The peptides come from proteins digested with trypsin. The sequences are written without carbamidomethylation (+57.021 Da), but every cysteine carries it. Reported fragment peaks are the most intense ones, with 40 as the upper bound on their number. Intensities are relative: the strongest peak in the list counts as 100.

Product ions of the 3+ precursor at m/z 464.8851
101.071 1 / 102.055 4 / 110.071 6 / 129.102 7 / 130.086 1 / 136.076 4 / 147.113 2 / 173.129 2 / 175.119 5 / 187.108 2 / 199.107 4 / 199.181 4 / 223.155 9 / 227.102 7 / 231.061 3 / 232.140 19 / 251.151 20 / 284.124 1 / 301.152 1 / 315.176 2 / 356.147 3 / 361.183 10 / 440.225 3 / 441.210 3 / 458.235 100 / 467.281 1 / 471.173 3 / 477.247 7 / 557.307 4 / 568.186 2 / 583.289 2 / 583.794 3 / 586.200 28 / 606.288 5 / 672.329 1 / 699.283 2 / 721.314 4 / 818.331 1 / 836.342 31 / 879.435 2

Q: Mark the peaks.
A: [(175.119, "y1+ +R"), (232.140, "y2+ +G"), (361.183, "y3+ +E"), (458.235, "y4+ +P"), (557.307, "y5+ +V"), (672.329, "y6+ +D"), (251.151, "b2+ +HL"), (477.247, "b4+ +PE"), (606.288, "b5+ +E"), (721.314, "b6+ +D"), (836.342, "b7+ +D"), (440.225, "y4-H2O+"), (441.210, "y4-NH3+"), (818.331, "b7-H2O+"), (223.155, "a2+"), (199.107, "int(PE-CO)"), (227.102, "int(PE)"), (231.061, "int(DD)"), (284.124, "int(PEG)"), (356.147, "int(PEE)"), (471.173, "int(PEED)"), (586.200, "int(PEEDD)"), (102.055, "Imm-E"), (110.071, "Imm-H")]

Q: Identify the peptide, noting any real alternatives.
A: HLPEEDDVPEGR
Confidence: 99%
Other possibilities: none